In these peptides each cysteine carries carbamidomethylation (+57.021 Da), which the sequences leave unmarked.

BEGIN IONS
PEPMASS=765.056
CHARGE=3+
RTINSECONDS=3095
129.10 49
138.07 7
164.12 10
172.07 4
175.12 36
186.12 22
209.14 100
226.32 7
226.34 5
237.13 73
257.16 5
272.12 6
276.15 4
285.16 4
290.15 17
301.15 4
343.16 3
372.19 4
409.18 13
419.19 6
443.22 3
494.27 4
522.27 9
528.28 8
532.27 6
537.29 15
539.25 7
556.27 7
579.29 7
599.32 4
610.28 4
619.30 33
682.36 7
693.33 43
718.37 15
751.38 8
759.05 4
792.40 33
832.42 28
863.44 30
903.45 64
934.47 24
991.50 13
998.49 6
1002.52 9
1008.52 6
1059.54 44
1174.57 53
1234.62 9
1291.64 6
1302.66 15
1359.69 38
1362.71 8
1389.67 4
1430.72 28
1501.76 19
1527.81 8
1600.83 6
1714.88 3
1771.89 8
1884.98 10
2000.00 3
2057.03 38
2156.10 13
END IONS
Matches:
1) HVGDLGNVAAGKDGVANVSIEDR - 99%
Modified residues: none; Chemical formula: C95H157N31O35; Matched intensity: 85%; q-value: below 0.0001; Neutral mass: 2292.146 Da; Stretches of unproven order: none
Peak assignments: {"internal GN": 172.07, "y1+": 175.12, "internal GK": 186.12, "a2+": 209.14, "b2+": 237.13, "internal AGK": 257.16, "internal VGD": 272.12, "b3-H2O+": 276.15, "internal LGN": 285.16, "y2+": 290.15, "y5-H2O++": 301.15, "internal GDLG": 343.16, "internal AGKD": 372.19, "b4+": 409.18, "y3+": 419.19, "y8-H2O++": 443.22, "a5+": 494.27, "b5+": 522.27, "y4+": 532.27, "b6+": 579.29, "y5+": 619.30, "b7+": 693.33, "y6+": 718.37, "y15++": 751.38, "precursor-H2O+++": 759.05, "b8+": 792.40, "y7+": 832.42, "b9+": 863.44, "y8+": 903.45, "b10+": 934.47, "b11+": 991.50, "y9+": 1002.52, "y10+": 1059.54, "y11+": 1174.57, "b13+": 1234.62, "b14+": 1291.64, "y12+": 1302.66, "y13+": 1359.69, "y14+": 1430.72, "y15+": 1501.76, "y16+": 1600.83, "y17+": 1714.88, "y18+": 1771.89, "y19+": 1884.98, "y20+": 2000.00, "y21+": 2057.03, "y22+": 2156.10}

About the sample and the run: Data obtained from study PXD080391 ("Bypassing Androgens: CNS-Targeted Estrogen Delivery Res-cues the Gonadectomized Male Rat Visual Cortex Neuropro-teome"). The biological source of the sample is Rattus norvegicus. Sample conditions: strain: Brown Norway; material: visual cortex. The enzyme used for digestion was trypsin. Instrument: Orbitrap Exploris 480.